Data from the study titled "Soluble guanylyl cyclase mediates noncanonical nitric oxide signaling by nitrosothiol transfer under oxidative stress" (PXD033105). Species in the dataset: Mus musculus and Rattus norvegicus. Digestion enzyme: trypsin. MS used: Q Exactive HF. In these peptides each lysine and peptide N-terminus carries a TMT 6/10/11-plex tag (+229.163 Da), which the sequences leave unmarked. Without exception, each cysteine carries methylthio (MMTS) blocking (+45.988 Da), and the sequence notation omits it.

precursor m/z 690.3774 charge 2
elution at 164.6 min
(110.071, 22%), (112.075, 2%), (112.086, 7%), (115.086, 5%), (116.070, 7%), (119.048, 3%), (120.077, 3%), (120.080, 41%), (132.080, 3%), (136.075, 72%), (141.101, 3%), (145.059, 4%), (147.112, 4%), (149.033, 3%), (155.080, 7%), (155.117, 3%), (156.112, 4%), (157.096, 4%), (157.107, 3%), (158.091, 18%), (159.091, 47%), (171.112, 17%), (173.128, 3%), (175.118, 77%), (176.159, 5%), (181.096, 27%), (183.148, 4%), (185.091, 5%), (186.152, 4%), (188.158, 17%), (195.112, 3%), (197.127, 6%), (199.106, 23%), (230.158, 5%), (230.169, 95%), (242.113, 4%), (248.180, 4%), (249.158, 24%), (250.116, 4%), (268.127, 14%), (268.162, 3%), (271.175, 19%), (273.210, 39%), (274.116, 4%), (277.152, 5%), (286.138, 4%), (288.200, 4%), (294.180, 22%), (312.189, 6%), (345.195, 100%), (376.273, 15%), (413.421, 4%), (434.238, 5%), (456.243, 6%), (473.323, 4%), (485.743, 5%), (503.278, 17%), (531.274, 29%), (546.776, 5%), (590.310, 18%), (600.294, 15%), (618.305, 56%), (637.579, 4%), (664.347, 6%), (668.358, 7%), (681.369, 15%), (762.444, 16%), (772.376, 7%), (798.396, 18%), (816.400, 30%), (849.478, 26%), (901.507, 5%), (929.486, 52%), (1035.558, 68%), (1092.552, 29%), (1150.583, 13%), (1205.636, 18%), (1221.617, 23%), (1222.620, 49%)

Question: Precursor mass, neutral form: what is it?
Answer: The value is 1378.740 Da, the product of (m/z − 1.00728) and 2.

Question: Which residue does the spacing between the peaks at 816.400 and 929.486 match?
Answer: The gap amounts to 113.086; the matching residue is leucine or isoleucine (L/I) at residue mass 113.084.

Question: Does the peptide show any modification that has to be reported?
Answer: No.

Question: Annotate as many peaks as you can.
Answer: 345.195 b1, 230.169 tag ion, 175.118 y1, 136.075 Y immonium, 1035.558 y8, 618.305 b3, 929.486 b6, 159.091 W immonium, 816.400 b5, 531.274 b2, 1092.552 b7, 181.096 int. PT-H2O, 849.478 y7, 249.158 int. LY-CO, 199.106 int. PT, 294.180 int. PTL-H2O, 271.175 y2-NH3, 590.310 a3, 158.091 y1-NH3, 1205.636 b8, 798.396 b5-H2O, 171.112 int. PT-CO, 503.278 a2, 762.444 y6, 600.294 b3-H2O, 681.369 precursor-H2O²⁺, 268.127 int. SPT-H2O, 112.086 R-NH3 immonium, 312.189 int. PTL, 277.152 int. LY, 434.238 y3-NH3, 185.091 int. SP, 274.116 int. WS, 157.096 int. SP-CO, 288.200 y2, 286.138 int. SPT, 157.107 y1-H2O

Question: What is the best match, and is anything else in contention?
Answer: DWSPTLYIR
ID confidence: confident, 99%
Lower-ranked matches: -

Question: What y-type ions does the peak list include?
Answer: y1, y2, y6, y7 and y8.

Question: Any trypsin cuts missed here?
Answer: It has none.